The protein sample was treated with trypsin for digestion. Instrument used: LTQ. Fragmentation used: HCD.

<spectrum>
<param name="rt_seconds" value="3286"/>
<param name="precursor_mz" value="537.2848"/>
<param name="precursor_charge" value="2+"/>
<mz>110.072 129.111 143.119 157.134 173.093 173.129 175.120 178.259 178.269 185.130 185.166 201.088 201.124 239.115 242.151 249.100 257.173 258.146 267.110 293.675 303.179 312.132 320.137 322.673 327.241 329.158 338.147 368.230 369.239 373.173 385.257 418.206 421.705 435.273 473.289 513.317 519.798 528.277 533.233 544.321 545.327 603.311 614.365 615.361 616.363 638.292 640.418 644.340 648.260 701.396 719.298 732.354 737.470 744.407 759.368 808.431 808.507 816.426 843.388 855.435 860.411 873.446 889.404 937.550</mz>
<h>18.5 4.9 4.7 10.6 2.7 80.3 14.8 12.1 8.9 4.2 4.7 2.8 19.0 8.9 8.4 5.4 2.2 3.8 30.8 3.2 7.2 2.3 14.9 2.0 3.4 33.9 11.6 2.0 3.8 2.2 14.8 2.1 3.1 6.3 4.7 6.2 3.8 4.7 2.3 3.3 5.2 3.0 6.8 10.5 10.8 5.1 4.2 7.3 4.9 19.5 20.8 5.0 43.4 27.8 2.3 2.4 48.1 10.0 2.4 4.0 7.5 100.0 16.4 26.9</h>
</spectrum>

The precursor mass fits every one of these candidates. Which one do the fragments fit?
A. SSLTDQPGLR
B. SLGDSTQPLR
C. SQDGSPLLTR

B fits best.

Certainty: confident, 99%
Peaks accounted for: 173.129 (a2), 175.120 (y1), 201.124 (b2), 258.146 (b3), 368.230 (y3-NH3), 373.173 (b4), 385.257 (y3), 513.317 (y4), 528.277 (prec-H2O^2), 614.365 (y5), 701.396 (y6), 816.426 (y7), 855.435 (y8-H2O), 873.446 (y8)
Probably mixed in: HEAPPVGVLR [z=2] - 267.110 (b2), 338.147 (b3), 640.418 (y6), 737.470 (y7), 808.507 (y8), 937.550 (y9)